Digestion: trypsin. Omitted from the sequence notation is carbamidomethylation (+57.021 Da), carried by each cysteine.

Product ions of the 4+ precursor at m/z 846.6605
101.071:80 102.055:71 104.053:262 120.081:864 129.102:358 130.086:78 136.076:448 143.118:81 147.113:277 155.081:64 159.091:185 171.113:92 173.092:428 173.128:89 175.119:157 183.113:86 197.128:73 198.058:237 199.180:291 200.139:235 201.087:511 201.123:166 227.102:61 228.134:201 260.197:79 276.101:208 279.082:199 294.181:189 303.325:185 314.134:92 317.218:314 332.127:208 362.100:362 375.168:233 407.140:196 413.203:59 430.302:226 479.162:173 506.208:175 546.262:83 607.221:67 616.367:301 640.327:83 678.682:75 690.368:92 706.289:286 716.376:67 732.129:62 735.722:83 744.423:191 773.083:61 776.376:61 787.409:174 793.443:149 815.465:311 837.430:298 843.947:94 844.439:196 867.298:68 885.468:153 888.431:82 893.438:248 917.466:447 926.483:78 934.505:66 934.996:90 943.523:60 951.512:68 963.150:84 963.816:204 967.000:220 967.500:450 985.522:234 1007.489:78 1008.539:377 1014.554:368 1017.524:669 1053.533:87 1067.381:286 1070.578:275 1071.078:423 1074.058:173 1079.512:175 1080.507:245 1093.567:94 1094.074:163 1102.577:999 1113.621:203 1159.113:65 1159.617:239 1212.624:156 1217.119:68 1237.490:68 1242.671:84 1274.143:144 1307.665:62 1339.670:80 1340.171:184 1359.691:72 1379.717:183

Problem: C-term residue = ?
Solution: K, lysine.

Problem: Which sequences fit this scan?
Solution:
1) AEMM[+15.9949]QVMDDIGLTVM[+15.9949]LGHHEVAQAQGEIGIK	98%

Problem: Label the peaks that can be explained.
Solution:
ion	m/z
y21^2	1102.577
y19^2	1017.524
b2	201.087
y18^2 13C	967.500
y17^2	917.466
a2	173.092
y21-CH4SO^2 13C	1071.078
y10	1014.554
MDD internal	362.100
y1-H2O	129.102
y3	317.218
y8	815.465
y6	616.367
b6	706.289
b9	1067.381
y1	147.113
y21-CH4SO^2	1070.578
Imm-M	104.053
y25^3	893.438
QV-CO internal	200.139
y19-CH4SO^2	985.522
M[+15.9949]QV internal	375.168
y4	430.302
y18^2	967.000
b3	332.127
M[+15.9949]Q internal	276.101
y11	1113.621
QV internal	228.134
MM[+15.9949] internal	279.082
MM[+15.9949]Q internal	407.140
y7	744.423
y25^2 13C	1340.171
y13	1379.717
MM[+15.9949]QV internal	506.208
y15^2	787.409
b4	479.162
y20^2	1074.058
TV internal	201.123
y21-NH3^2	1094.074
y17-CH4SO^2	885.468
y24^2	1274.143
y21-H2O^2	1093.567
y16^2	843.947
IG internal	171.113
y13^2	690.368
y18-CH4SO^2	934.996
TV-CO internal	173.128
TV-H2O internal	183.113
y12	1242.671
IG-CO internal	143.118
y25^2	1339.670
Imm-Q	101.071
y2	260.197
y1-NH3	130.086
y19^3	678.682
Imm-E	102.055
b11	1237.490
b5	607.221
y20^3	716.376
y22^2	1159.113
y25-CH4SO^2	1307.665
y22^3	773.083
y9	943.523

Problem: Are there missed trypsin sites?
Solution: No missed sites.

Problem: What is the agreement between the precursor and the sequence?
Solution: A theoretical m/z of 846.6580 puts the error at +2.9 ppm.